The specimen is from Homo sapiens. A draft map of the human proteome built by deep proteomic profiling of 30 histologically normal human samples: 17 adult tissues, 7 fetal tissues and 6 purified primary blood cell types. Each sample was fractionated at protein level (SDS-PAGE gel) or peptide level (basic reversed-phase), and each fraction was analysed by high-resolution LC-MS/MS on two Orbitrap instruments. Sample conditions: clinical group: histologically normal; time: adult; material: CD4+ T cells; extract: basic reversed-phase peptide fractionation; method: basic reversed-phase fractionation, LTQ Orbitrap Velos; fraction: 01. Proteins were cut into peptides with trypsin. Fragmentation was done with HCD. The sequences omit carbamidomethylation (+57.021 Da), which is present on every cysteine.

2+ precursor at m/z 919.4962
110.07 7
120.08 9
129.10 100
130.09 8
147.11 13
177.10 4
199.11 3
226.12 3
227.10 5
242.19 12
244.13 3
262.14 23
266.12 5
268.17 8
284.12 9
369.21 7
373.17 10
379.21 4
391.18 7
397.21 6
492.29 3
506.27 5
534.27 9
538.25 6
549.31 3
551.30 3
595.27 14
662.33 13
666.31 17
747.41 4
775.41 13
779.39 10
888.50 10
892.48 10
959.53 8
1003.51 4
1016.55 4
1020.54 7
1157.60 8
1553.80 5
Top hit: (carb)-LKPEGLHQLLAGFEDK (0.99)
Precursor error: +2.4 ppm | Matched intensity: 81% | Bonds covered: 11 of 15 | Protein match: Inosine triphosphate pyrophosphatase (ITPA, Q9BY32) | Organism: Homo sapiens
Labelled peaks: a1 at 129.10; y2 at 262.14; y6 at 666.31; y5 at 595.27; int PEGLHQ at 662.33; y1 at 147.11; y7 at 779.39; y3-18 at 373.17; y8 at 892.48; int PEG at 284.12; imm(F) at 120.08; int PEGLH at 534.27; y10 at 1157.60; y1-17 at 130.09; b2-17 at 268.17; imm(H) at 110.07; y9 at 1020.54; y3 at 391.18; int PEGL at 397.21; y4 at 538.25; int HQ at 266.12; y14 at 1553.80; int PE at 227.10; int LHQ at 379.21; y9-17 at 1003.51; y2-18 at 244.13; int LHQL at 492.29; int PE-28 at 199.11